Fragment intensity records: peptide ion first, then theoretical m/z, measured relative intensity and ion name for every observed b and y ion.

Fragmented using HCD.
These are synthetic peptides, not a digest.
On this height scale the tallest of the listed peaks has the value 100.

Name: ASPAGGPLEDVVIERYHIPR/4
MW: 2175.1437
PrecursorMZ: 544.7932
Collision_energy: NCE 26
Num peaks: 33
159.0764 15 b2
175.1190 1 y1
256.1292 1 b3
272.1717 3 y2
281.1646 1 y6^3
327.1663 1 b4
361.8734 3 y8^3
394.8962 12 y9^3
421.2432 1 y6^2
427.9191 7 y10^3
441.2092 1 b6
466.2614 10 y11^3
485.7645 11 y7^2
509.2756 9 y12^3
542.3065 61 y8^2
579.3212 14 y14^3
591.8408 100 y9^2
598.3283 8 y15^3
617.3355 14 y16^3
635.6670 1 b18^3
641.0145 9 y17^3
641.3749 29 y10^2
651.3461 1 b8
673.3654 73 y18^3
698.8884 58 y11^2
702.3761 1 y19^3
763.4097 25 y12^2
819.9517 3 y13^2
868.4781 7 y14^2
895.4156 1 b10
896.9888 2 y15^2
925.4996 13 y16^2
961.0181 8 y17^2

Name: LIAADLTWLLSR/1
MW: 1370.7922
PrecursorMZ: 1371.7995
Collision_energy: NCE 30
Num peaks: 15
175.1190 13 y1
262.1510 4 y2
298.2125 3 b3
375.2350 4 y3
484.2766 7 b5
488.3191 2 y4
597.3607 5 b6
674.3984 5 y5
698.4083 7 b7
775.4461 5 y6
884.4876 10 b8
888.5302 100 y7
997.5717 6 b9
1003.5571 5 y8
1145.6313 3 y10

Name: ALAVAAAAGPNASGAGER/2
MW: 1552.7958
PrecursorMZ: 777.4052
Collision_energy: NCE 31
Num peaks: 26
175.1190 10 y1
185.1284 21 b2
256.1656 54 b3
355.2340 15 b4
361.1830 5 y3
426.2711 18 b5
429.7068 3 y9^2
458.2176 1 y10^2
489.2416 6 y5
497.3082 28 b6
529.2547 2 y12^2
568.3453 20 b7
576.2736 7 y6
600.2918 2 y14^2
639.3824 8 b8
647.3107 5 y7
696.4039 2 b9
761.3536 3 y8
858.4064 47 y9
915.4279 100 y10
986.4650 60 y11
1057.5021 42 y12
1128.5392 34 y13
1199.5763 35 y14
1298.6448 3 y15
1369.6819 2 y16

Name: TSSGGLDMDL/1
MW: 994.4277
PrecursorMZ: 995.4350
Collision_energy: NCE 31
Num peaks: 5
189.0870 8 b2
247.1288 17 y2
390.1619 21 b5
503.2460 55 b6
618.2729 100 b7

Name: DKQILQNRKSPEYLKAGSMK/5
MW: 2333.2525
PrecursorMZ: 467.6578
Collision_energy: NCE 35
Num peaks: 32
147.1128 100 y1
183.0963 1 y3^2
244.1292 50 b2
247.1256 3 y5^2
278.1533 18 y2
311.1731 11 y6^2
365.1853 14 y3
367.7151 13 y7^2
372.1878 46 b3
375.1987 21 y10^3
404.5667 5 b10^3
422.2068 54 y4
436.9176 2 b11^3
449.2468 25 y8^2
479.9318 4 b12^3
485.2718 45 b4
493.2439 81 y5
513.7681 5 y9^2
534.2863 8 b13^3
536.9557 17 y14^3
562.2944 23 y10^2
571.9810 3 b14^3
579.6419 41 y15^3
606.3464 12 b10^2
617.3366 28 y16^3
621.3389 35 y6
638.3583 3 b16^3
719.3940 6 b12^2
734.4229 14 y7
800.9257 5 b13^2
804.9299 4 y14^2
897.4863 7 y8